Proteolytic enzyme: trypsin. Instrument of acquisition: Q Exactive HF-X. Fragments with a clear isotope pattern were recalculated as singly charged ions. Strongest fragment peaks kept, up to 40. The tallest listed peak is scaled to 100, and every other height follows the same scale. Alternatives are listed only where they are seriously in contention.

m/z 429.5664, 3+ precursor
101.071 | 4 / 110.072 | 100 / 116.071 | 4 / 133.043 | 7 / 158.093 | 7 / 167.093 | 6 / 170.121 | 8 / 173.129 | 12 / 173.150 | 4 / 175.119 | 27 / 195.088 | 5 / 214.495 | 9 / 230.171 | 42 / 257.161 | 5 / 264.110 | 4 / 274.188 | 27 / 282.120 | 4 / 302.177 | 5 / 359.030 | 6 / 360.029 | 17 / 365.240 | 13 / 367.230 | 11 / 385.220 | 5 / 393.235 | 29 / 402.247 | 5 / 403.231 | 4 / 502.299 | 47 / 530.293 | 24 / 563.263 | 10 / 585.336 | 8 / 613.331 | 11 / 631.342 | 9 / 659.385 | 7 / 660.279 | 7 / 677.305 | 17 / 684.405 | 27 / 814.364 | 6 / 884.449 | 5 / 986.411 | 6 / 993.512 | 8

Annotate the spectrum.
175.119 (y1 +R) | 274.188 (y2 +V) | 402.247 (y3 +Q) | 659.385 (y6 +SGL) | 367.230 (b1 +(+229.16)-H) | 158.093 (y1-17) | 257.161 (y2-17) | 385.220 (y3-17) | 101.071 (immonium Q) | 110.072 (immonium H) | 133.043 (immonium C(cam)) | 230.171 (intact tag)

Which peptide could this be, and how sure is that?
(+229.16)-HTC(+57.02)SGLQVR
Estimated probability: 99%

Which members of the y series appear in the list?
y1, y2, y3 and y6.

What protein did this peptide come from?
AP-4 complex subunit mu-1 (AP4M1, O00189), residues 414 to 422.

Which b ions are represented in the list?
b1.

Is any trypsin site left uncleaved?
The peptide contains none.